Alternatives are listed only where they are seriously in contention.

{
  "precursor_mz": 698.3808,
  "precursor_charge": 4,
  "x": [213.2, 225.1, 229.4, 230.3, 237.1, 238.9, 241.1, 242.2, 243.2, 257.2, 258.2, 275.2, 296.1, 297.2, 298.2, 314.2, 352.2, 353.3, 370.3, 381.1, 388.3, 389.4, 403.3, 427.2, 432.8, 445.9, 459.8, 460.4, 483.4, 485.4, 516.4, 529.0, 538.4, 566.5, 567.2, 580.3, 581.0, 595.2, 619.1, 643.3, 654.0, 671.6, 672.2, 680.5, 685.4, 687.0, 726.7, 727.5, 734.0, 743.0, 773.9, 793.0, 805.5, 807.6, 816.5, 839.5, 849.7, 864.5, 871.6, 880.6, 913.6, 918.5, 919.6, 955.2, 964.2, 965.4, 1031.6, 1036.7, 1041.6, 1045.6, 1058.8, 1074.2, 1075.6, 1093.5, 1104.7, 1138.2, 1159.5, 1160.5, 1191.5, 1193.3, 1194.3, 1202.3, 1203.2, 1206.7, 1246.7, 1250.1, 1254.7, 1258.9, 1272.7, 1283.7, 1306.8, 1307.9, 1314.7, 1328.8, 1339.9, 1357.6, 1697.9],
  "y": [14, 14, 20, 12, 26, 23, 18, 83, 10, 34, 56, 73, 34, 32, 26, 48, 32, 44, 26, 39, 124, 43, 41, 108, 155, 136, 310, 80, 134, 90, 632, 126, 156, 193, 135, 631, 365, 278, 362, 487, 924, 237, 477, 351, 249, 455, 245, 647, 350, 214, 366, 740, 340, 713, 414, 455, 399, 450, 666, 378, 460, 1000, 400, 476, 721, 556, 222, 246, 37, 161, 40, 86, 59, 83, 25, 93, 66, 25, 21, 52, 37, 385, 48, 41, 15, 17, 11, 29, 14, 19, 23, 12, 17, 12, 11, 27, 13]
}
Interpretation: ISSH[+57.0215]IPLIIQFFMLQTYGQQLQK [65%]
Neutral mass: 2789.494 Da
Annotated peaks: b8 918.5, b11(2+) 654.0, b13(2+) 793.0, b16(2+) 964.2, b12(2+) 727.5, y4 516.4, b10(2+) 580.3, b16-18(2+) 955.2, b15(2+) 913.6, y7 864.5, y13(2+) 816.5, b8 iso1 919.6, b14(2+) 849.7, b20(2+) 1202.3, y14(2+) 880.6, b7 805.5, b8(2+) 459.8, b5 595.2, b17-18(2+) 1036.7, b9 1031.6, y12(2+) 743.0, b17(2+) 1045.6, y7(2+) 432.8, a5 567.2, y8(2+) 483.4, y3 388.3, b19(2+) 1138.2, b18(2+) 1074.2, y9 1093.5, y2 275.2, b10 1159.5, y9-18 1075.6, y2-17 258.2, b20-18(2+) 1193.3, y3 iso1 389.4, b7(2+) 403.3, y10 1206.7, y2-18 257.2, b21(2+) 1258.9, y3-18 370.3, b10 iso1 1160.5, b11 1306.8, b14 1697.9, b11 iso1 1307.9

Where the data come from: In terms of species, the sample is from Homo sapiens. The sample: strain: 293T; material: cell lysate; extract: streptavidin affinity purification. Peptides were produced with trypsin as the protease. Run on LTQ Orbitrap Velos. Low-resolution MS/MS; allow 0.5 m/z on fragment masses.